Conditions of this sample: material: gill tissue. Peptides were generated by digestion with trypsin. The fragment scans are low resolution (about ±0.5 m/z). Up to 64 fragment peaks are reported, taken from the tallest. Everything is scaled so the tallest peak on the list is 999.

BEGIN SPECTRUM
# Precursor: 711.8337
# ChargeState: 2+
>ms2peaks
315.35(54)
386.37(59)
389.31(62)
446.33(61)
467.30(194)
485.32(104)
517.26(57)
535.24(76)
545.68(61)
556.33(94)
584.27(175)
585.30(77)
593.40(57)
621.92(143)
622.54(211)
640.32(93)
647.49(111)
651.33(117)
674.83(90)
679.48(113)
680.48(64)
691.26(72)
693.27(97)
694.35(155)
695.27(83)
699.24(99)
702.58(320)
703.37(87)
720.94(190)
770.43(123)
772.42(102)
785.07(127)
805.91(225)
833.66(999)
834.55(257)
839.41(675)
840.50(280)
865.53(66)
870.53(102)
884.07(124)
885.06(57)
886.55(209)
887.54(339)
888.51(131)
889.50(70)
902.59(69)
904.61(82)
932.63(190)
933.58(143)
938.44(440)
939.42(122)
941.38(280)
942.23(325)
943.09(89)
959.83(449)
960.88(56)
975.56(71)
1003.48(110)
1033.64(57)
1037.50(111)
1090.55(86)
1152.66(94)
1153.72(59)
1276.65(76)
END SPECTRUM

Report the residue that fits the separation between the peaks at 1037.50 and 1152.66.
Taking the difference yields 115.16, in agreement with aspartate (D), residue mass 115.03.

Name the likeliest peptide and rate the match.
- AAGADVVGMEDLM[Oxidation]K	highly likely
- AAGADVVGM[Oxidation]EDLMK	less likely
The fragments leave the site open.

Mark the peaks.
386.37 = b5, 389.31 = y3-H2O, 467.30 = b6-H2O, 485.32 = b6, 584.27 = b7, 585.30 = b7 isotope, 651.33 = y5, 702.58 = parent-H2O++, 772.42 = b9, 839.41 = y7, 840.50 = y7 isotope, 938.44 = y8, 939.42 = y8 isotope, 1037.50 = y9, 1152.66 = y10, 1153.72 = y10 isotope, 1276.65 = b13

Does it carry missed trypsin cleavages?
Zero.

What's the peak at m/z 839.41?
At m/z 839.41: y7, corresponding to the last 7 residues (GMEDLMK), charge 1+.

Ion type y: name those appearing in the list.
y5, y7, y8, y9 and y10.

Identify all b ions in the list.
b5, b6, b7, b9 and b13.